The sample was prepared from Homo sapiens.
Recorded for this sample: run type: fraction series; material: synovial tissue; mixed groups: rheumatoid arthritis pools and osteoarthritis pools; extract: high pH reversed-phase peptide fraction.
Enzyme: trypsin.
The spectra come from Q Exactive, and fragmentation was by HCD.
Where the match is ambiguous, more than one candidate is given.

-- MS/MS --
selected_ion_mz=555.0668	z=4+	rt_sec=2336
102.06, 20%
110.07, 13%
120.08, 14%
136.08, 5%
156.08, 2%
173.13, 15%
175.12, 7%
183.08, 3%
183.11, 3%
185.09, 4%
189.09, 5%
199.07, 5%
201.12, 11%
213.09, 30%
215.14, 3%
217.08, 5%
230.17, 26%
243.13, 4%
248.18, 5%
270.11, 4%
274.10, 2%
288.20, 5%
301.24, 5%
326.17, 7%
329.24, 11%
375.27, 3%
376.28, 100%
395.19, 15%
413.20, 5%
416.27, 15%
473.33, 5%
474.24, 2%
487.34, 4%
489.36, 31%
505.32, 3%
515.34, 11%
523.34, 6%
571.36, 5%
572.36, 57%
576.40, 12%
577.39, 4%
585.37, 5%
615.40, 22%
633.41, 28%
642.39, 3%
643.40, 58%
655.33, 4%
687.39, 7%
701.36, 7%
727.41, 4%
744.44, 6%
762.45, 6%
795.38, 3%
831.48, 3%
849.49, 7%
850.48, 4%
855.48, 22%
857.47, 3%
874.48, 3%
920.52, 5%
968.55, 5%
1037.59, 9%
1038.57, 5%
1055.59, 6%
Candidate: (+229.16)-VSVGAPDLSLEASEGSIK(+229.16) (secure)
Error: +3.4 ppm; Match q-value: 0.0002; Protein: Neuroblast differentiation-associated protein AHNAK (AHNAK, Q09666); Location: 5385-5402; Organism: Homo sapiens; Measured neutral mass: 2216.238 Da; Stretches of unproven order: P6-D7, L10-E11
Assigned peaks: y1 = 376.28, y2 = 489.36, y3 = 576.40, y4 = 633.41, y5 = 762.45, y6 = 849.49, y7 = 920.52, b1 = 329.24, b2 = 416.27, b3 = 515.34, b4 = 572.36, b5 = 643.40, b7 = 855.48, b8 = 968.55, b9 = 1055.59, y4-H2O = 615.40, y5-H2O = 744.44, y6-H2O = 831.48, b9-H2O = 1037.59, a1 = 301.24, a3 = 487.34, internal LS-CO = 173.13, internal LS-H2O = 183.11, internal PD-CO = 185.09, internal SE-CO = 189.09, internal SE-H2O = 199.07, internal LS = 201.12, internal PD = 213.09, internal LE-CO = 215.14, internal SE = 217.08, internal LE = 243.13, internal SEG = 274.10, internal PDL = 326.17, internal PDLS = 413.20, internal PDLSLE = 655.33, imm(E) = 102.06, cleaved tag = 230.17